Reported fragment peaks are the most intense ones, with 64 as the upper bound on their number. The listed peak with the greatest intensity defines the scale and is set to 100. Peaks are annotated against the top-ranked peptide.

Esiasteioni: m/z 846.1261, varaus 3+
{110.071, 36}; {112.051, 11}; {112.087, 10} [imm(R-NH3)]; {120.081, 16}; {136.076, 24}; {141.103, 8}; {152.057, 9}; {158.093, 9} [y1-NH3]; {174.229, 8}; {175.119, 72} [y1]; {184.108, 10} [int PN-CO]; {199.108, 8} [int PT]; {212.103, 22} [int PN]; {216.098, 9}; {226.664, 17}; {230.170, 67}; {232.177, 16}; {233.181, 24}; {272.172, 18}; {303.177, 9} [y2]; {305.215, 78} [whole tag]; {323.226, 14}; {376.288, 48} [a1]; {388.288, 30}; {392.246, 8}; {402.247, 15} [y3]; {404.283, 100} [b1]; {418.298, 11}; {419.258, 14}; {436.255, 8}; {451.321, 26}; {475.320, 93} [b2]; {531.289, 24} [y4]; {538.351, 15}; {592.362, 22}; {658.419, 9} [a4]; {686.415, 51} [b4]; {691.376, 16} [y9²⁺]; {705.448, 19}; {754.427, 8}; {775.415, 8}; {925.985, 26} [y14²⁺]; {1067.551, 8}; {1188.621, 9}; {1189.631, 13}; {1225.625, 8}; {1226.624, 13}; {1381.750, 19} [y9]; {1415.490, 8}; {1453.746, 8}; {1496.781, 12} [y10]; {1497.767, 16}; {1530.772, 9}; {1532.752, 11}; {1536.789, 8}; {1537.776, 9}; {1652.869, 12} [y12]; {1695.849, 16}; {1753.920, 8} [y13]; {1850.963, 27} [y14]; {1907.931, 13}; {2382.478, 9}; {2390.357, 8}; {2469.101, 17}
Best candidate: (tmtpro)-VAPNPTGVDSAMK(tmtpro)EEVQR
Reliability: firm
Mods: a TMTpro tag on the N-terminus and a TMTpro tag on K13; Formula: C96[13C]14H184N26[15N]4O35S; Calculated mass: 2535.3612 Da; Mass error: -1.9 ppm; Matched intensity: 52%; Cleavages seen: 11 of 17; Neutral mass: 2535.356 Da; Order taken from the database: P3-N4, G7-V8, S10-E14

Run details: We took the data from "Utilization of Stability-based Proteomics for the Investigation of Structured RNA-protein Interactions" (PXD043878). Source organism: Homo sapiens. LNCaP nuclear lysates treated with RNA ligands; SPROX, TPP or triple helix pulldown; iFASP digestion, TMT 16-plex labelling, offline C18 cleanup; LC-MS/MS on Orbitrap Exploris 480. Digestion protease: trypsin. Mass spectrometer Orbitrap Exploris 480, fragmentation HCD.